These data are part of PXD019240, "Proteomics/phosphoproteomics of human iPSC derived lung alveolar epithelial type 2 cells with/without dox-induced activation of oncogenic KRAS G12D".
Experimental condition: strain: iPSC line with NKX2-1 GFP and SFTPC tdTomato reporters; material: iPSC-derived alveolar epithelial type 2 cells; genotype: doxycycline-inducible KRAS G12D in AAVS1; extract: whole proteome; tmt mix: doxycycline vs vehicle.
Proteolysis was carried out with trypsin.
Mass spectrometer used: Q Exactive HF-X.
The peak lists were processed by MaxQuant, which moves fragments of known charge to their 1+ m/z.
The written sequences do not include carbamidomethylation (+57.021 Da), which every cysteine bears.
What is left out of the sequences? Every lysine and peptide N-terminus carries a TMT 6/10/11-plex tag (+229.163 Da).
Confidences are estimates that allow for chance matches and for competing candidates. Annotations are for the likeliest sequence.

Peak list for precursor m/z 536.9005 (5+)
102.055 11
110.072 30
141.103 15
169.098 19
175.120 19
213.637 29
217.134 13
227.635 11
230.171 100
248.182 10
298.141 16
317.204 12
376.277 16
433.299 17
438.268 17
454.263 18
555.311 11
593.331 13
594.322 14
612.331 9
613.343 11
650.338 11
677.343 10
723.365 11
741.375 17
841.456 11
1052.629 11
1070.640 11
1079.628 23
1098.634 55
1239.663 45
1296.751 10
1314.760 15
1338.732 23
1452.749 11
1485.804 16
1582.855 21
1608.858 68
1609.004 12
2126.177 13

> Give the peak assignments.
[(376.277, "y1 +K"), (433.299, "y2 +G"), (593.331, "y3 +C"), (1079.628, "y5 +KE"), (1239.663, "y6 +C"), (1338.732, "y7 +V"), (1485.804, "y8 +F"), (1582.855, "y9 +P"), (2126.177, "y12 +GEK"), (317.204, "b1 +S"), (454.263, "b2 +H"), (227.635, "b2^2"), (555.311, "b3 +T"), (612.331, "b4 +G"), (741.375, "b5 +E"), (1098.634, "b6 +K"), (594.322, "b4-18"), (723.365, "b5-18"), (1070.640, "a6"), (102.055, "imm(E)"), (110.072, "imm(H)"), (230.171, "whole tag")]

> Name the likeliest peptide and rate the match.
SHTGEKPFVCKECGK
Posterior probability: 0.99

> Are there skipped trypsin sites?
The missed-cleavage count is 1, with no cut after K11.

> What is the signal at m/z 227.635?
m/z 227.635 is labelled b2^2, which refers to the first 2 residues (SH), charge 2+.

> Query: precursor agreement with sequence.
+0.5 ppm, based on a calculated m/z of 536.9002.